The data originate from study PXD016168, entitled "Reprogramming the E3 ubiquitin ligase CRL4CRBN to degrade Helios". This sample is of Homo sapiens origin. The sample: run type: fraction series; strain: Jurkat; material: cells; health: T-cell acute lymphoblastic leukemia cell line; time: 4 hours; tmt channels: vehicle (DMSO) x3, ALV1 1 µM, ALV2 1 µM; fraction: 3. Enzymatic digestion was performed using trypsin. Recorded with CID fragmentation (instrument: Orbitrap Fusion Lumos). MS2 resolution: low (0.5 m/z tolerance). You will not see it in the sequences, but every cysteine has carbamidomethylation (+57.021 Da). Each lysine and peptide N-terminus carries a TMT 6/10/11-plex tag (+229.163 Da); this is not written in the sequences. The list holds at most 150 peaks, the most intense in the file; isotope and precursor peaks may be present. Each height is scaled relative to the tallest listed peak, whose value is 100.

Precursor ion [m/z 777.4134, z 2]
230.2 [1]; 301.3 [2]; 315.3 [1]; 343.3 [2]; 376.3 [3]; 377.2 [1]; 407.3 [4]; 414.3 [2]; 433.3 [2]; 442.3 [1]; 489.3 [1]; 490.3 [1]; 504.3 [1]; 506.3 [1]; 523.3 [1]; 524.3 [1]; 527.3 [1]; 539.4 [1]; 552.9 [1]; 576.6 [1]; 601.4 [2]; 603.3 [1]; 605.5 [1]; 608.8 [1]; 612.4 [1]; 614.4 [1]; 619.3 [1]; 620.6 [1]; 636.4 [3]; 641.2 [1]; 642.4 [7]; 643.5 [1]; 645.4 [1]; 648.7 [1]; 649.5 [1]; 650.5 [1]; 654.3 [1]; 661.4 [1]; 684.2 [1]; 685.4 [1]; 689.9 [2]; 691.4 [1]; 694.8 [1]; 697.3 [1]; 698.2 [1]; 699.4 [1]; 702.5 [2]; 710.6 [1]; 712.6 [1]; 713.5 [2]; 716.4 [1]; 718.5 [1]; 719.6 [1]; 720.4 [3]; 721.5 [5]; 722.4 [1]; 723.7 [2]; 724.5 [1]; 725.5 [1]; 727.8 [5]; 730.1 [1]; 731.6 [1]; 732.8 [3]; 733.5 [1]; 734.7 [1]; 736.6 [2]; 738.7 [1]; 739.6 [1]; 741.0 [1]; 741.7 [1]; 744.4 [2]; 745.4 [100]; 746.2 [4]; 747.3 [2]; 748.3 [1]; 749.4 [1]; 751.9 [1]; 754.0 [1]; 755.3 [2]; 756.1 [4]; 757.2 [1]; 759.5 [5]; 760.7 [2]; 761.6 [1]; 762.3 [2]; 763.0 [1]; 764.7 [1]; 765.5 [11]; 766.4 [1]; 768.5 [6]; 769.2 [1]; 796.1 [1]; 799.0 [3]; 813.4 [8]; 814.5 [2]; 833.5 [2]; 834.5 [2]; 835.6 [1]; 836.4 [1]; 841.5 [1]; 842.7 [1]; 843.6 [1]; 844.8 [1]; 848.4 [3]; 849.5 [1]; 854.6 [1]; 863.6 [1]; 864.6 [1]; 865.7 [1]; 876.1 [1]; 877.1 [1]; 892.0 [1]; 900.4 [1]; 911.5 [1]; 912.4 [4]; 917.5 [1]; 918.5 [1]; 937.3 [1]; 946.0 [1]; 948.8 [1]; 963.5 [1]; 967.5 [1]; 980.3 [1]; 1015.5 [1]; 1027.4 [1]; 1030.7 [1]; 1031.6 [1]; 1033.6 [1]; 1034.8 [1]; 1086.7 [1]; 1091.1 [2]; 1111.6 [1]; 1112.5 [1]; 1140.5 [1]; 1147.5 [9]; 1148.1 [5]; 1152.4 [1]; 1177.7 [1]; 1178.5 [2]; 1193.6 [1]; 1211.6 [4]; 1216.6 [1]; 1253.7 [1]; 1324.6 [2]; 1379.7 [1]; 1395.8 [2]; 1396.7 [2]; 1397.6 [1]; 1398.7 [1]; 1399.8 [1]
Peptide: LALDM[+15.9949]EINAYR
Match probability: 0.90
Modified residues: oxidation on M5 | Formula: C65[13C]4H113N16[15N]O21S | Monoisotopic mass: 1552.8122 Da | Error: +0.0 ppm | Explained intensity: 11% | Protein: Lamin-B2 (LMNB2, Q03252) | Observed mass: 1552.812 Da
Ions assigned: 343.3 [b1], 636.4 [y5], 642.4 [b4], 643.5 [b4 13C], 765.5 [y6], 766.4 [y6 13C], 768.5 [prec-H2O²⁺], 912.4 [y7], 1211.6 [y10]